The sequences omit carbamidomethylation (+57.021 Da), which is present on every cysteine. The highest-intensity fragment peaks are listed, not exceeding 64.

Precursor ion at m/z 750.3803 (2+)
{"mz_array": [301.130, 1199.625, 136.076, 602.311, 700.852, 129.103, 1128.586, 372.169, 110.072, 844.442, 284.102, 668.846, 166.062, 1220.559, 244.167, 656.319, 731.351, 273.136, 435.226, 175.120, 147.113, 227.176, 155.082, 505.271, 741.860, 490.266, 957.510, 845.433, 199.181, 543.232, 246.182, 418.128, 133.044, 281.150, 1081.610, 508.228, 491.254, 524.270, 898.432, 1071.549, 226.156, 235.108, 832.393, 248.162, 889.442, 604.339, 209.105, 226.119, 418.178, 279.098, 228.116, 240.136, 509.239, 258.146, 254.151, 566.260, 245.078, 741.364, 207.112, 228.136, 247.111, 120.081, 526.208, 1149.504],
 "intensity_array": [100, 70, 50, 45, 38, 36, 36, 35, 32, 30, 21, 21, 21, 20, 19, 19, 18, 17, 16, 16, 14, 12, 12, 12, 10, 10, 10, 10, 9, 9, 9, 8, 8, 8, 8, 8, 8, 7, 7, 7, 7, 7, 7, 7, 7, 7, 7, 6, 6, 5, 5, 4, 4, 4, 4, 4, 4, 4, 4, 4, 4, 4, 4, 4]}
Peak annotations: y1 175.120 | y5 602.311 | y6 731.351 | y7 844.442 | y8 957.510 | y10 1128.586 | y11 1199.625 | y12++ 668.846 | b2 301.130 | b3 372.169 | b5 543.232 | b6 656.319 | b5-NH3 526.208 | a2 273.136 | parent-H2O++ 741.364 | parent-NH3++ 741.860 | int PG 155.082 | int II-CO 199.181 | int HA 209.105 | int II 227.176 | int NI 228.136 | H immonium 110.072 | C(cam) immonium 133.044 | Y immonium 136.076
Likeliest peptide: YHAGNIIEPGCIR
Conf.: 0.99
Precursor mass error: +7.3 ppm | Intensity explained: 60% | Taxon: Nematostella vectensis | Order taken from the database: G4-N5, P9-I12

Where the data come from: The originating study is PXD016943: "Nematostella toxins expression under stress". Material from Nematostella vectensis was analysed. Sample conditions: material: whole polyps (3 females pooled); strain: North Carolina population; treatment: control (20 °C, normal conditions). Enzymatic digestion was performed using trypsin. Instrument and fragmentation method: Q Exactive, HCD.